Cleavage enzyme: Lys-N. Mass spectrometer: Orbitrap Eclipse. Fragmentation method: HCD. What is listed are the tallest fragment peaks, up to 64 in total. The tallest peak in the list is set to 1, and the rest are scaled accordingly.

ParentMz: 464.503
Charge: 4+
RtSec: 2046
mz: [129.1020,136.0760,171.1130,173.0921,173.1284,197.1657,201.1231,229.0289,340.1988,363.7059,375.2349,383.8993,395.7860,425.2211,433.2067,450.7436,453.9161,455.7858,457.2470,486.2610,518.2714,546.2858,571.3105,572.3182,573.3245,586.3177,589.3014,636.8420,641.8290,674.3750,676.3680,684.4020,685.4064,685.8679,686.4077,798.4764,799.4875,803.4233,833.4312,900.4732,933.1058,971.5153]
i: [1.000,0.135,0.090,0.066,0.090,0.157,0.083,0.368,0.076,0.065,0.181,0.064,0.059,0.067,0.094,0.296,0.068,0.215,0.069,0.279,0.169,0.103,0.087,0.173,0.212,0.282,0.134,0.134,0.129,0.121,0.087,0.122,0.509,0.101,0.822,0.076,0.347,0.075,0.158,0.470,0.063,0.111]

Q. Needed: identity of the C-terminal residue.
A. Glutamate, written E.

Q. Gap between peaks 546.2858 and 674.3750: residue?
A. Peak-to-peak difference 128.0892; matches lysine (K), residue mass 128.0950.

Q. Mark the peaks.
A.
  433.2067 y3 +REE
  546.2858 y4 +L
  674.3750 y5 +K
  803.4233 y6 +E
  900.4732 y7 +P
  450.7436 y7²⁺
  971.5153 y8 +A
  586.3177 y10²⁺ +SL
  636.8420 y11²⁺ +T
  457.2470 y12³⁺ +P
  486.2610 b5
  676.3680 y12-H2O²⁺
  340.1988 b4-H2O
  518.2714 b11-NH3²⁺

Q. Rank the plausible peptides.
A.
#1 KAASQPTSLAPEKLREE - 99%

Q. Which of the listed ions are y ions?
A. y3, y4, y5, y6, y7, y8, y10, y11 and y12.

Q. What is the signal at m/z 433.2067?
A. For m/z 433.2067, the assignment is y3: the last 3 residues (REE), charge 1+.

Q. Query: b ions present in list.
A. b5.

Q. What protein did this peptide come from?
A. Membrane-bound acylglycerophosphatidylinositol O-acyltransferase MBOAT7 (MBOAT7, Q96N66), residues 456 to 472.